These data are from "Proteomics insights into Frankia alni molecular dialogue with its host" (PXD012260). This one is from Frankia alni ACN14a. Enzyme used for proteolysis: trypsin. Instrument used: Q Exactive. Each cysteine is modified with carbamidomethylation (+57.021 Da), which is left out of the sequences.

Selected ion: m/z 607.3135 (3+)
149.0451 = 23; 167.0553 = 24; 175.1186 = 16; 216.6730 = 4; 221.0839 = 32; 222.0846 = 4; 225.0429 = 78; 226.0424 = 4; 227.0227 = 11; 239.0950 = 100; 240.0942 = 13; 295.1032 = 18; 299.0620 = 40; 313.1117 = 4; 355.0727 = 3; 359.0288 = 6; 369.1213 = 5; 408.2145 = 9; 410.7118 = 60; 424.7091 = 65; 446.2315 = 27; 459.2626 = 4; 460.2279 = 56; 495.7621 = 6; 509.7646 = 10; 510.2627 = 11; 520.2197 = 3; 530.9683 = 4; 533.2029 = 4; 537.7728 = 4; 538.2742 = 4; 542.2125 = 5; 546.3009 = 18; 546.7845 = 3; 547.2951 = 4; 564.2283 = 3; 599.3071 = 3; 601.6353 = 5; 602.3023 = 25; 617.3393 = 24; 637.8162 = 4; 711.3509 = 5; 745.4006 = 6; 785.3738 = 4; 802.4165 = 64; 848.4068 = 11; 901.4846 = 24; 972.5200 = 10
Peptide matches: {"GGAGARPSGHAVGQASGGVAR": "90%"}
Mods: none; Chemical formula: C73H122N30O25; Calculated mass: 1818.9197 Da; Share of listed intensity explained: 42%; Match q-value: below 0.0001; Source protein: Serine/threonine-protein kinase pkwA (FRAAL5541, Q0RED6); Residues: 449-469; Measured neutral mass: 1818.919 Da; Order not shown by the fragments: G1-G9, G17-A20
Fragment matches:
y1	175.1186
b10++	424.7091
y5	459.2626
b11++	460.2279
b12++	509.7646
b12++ M+1	510.2627
b13++	538.2742
y6	546.3009
y12-NH3++	546.7845
precursor-NH3+++	601.6353
b14++	602.3023
y7	617.3393
b15++	637.8162
b9	711.3509
y8	745.4006
y9	802.4165
b10	848.4068
y10	901.4846
y11	972.5200